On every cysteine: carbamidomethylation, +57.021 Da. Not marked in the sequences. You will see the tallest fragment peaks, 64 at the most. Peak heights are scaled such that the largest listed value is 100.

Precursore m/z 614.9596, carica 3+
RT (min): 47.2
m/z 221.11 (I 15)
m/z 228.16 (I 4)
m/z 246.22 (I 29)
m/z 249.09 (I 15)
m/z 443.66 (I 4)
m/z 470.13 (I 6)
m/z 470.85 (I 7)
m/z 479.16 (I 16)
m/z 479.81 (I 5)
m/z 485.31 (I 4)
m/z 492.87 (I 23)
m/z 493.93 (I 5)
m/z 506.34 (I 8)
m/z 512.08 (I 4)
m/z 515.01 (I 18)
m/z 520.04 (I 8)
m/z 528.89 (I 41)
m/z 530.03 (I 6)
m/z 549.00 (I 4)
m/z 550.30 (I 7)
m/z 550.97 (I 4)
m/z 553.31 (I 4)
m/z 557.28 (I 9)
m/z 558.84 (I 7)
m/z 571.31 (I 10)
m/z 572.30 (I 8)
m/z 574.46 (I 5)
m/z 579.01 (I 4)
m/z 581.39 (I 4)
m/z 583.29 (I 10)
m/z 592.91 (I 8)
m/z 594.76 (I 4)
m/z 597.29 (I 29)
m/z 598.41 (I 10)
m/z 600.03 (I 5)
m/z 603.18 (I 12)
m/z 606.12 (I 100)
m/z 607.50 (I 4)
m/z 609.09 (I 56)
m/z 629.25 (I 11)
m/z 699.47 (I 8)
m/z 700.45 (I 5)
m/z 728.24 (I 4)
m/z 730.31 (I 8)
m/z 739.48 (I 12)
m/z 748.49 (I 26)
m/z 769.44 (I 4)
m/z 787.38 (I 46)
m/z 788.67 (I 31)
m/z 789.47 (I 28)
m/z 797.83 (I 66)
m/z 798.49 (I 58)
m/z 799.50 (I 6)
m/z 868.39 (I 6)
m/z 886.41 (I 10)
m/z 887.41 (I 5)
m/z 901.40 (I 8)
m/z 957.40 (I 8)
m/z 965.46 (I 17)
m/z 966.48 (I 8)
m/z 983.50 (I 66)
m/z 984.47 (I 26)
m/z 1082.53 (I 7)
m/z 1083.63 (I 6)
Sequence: TFVSHQQEVGTGYFDK, 0.99
Elemental formula: C83H119N21O27
Monoisotopic mass: 1841.8584 Da
Mass error: -0.8 ppm
Explained intensity: 35%
Backbone bonds with an ion: 6 of 15
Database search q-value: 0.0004
Taxon: Escherichia coli
Measured neutral mass: 1841.857 Da
Cleavage: one end was not made by the enzyme
Labelled peaks:
a2	221.11
b2	249.09
y8 2+	443.66
b8 2+	479.16
b9 2+	528.89
b10 2+	557.28
parent-H2O 3+	609.09
y5	629.25
y6	730.31
y13-H2O 2+	739.48
y13 2+	748.49
y7	787.38
y14 2+	797.83
y8	886.41
y8 isotope	887.41
b8	957.40

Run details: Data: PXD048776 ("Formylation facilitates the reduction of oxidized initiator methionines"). The sample originates from Escherichia coli. Recorded for this sample: method: C18 nanoLC, Orbitrap Fusion Lumos, positive mode, DDA CID. Digestion was done with trypsin. MS2 fragmentation method: CID. The fragment scans are low resolution (about ±0.5 m/z).